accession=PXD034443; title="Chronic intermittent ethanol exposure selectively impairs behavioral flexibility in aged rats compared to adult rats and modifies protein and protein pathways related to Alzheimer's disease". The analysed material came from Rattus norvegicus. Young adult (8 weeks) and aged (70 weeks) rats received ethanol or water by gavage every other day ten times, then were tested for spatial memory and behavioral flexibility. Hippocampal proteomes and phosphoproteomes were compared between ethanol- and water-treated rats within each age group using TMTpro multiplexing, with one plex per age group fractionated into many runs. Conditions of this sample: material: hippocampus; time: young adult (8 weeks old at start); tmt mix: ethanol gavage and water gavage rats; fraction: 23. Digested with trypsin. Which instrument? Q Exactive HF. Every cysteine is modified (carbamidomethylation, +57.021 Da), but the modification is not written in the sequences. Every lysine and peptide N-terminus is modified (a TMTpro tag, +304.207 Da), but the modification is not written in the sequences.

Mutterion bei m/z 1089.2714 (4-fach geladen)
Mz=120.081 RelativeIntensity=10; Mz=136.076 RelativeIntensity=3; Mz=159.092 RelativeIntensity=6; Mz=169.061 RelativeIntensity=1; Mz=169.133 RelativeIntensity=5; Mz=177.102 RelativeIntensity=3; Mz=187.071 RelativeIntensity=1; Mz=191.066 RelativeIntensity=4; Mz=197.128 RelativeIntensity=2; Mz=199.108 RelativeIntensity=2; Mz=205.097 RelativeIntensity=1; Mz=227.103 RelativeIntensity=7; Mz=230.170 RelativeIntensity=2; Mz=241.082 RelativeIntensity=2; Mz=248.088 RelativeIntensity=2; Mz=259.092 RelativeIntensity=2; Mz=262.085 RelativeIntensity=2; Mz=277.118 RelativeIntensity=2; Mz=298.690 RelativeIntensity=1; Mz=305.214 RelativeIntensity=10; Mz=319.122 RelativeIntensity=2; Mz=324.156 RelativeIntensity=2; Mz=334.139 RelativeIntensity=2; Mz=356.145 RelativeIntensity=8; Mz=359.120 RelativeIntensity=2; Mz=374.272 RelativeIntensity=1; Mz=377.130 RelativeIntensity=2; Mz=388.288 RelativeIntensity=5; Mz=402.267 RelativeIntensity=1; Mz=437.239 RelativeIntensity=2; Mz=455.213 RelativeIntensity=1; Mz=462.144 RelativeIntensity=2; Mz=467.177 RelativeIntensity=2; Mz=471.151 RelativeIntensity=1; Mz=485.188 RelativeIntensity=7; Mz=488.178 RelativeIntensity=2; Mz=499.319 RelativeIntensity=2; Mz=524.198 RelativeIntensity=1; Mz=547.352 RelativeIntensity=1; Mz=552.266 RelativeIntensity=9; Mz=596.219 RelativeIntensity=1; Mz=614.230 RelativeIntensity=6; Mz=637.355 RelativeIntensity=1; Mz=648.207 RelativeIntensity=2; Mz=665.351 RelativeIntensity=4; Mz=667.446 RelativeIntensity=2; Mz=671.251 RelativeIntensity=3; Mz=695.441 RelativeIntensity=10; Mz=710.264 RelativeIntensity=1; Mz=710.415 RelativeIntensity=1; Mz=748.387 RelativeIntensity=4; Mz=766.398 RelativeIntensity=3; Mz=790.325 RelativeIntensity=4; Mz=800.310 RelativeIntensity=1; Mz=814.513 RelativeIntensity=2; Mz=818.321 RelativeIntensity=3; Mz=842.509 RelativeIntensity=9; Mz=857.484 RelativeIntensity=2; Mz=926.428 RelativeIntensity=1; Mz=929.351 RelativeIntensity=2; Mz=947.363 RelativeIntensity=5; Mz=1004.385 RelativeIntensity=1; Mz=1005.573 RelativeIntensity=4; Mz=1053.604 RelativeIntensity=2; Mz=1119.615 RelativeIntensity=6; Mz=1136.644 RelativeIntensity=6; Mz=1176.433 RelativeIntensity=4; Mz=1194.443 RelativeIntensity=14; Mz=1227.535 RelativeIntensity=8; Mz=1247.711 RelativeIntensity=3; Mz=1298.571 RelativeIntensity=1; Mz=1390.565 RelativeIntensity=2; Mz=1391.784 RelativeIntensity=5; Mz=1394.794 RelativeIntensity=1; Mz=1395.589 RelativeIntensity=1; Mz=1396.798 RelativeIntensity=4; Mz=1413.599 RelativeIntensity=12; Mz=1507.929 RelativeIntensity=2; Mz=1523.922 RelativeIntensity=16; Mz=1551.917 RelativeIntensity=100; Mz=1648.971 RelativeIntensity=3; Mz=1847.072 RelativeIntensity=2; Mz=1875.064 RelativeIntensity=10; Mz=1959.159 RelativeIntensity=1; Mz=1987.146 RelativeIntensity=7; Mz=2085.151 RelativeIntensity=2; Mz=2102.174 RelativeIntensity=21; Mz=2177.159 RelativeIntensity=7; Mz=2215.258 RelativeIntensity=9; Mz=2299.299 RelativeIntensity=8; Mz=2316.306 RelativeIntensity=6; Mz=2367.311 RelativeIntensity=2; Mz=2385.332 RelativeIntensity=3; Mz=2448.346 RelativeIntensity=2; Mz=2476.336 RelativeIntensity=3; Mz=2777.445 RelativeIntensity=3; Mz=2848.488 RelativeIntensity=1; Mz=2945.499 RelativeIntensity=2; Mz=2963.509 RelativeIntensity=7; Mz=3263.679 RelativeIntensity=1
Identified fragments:
191.066,y2 +GD
248.088,y3 +G
377.130,y4 +E
524.198,y5 +F
710.264,y7 +EG
1194.443,y11
1390.565,y13 +PV
402.267,b1 +P
499.319,b2 +P
695.441,b4 +PV
842.509,b5 +F
1005.573,b6 +Y
1119.615,b7 +N
1551.917,b8 +K
1648.971,b9 +P
1875.064,b11 +PE
359.120,y4-H2O
1176.433,y11-H2O
2085.151,b13-H2O
2299.299,b15-H2O
374.272,a1
667.446,a4
814.513,a5
1523.922,a8
1847.072,a11
169.133,int(PV-CO)
177.102,int(GF-CO)
187.071,int(DA)
197.128,int(PV)
199.108,int(PE-CO)
205.097,int(GF)
227.103,int(PE)
241.082,int(EE-H2O)
259.092,int(EE)
262.085,int(TC)
277.118,int(FE)
324.156,int(PPE)
334.139,int(EGF)
356.145,int(PEE)
437.239,int(PPEI)
455.213,int(PEID)
462.144,int(CWD)
485.188,int(PEEE)
488.178,int(WDAD)
547.352,int(NK)
552.266,int(PPEID)
614.230,int(PEEEE)
665.351,int(PPEIDI)
671.251,int(PEEEEG)
710.415,int(YNK)
857.484,int(FYNK)
1053.604,int(PVFYNK)
120.081,Imm-F
136.076,Imm-Y
159.092,Imm-W
305.214,whole tag
Interpretation: PPPVFYNKPPEIDITCWDADPVPEEEEGFEGGD (confident)
Mods: only the fixed ones
Molecular formula: C185[13C]14H287N39[15N]4O64S
Calculated mass: 4353.0597 Da
Precursor error: -0.7 ppm
Bonds covered: 16 of 32
Precursor neutral mass: 4353.056 Da
Cleavage: one end was not made by the enzyme
Residues whose order the peaks leave open: P3-V4, P10-E11, I12-D20, P21-V22, P23-E26, E27-G28, G32-D33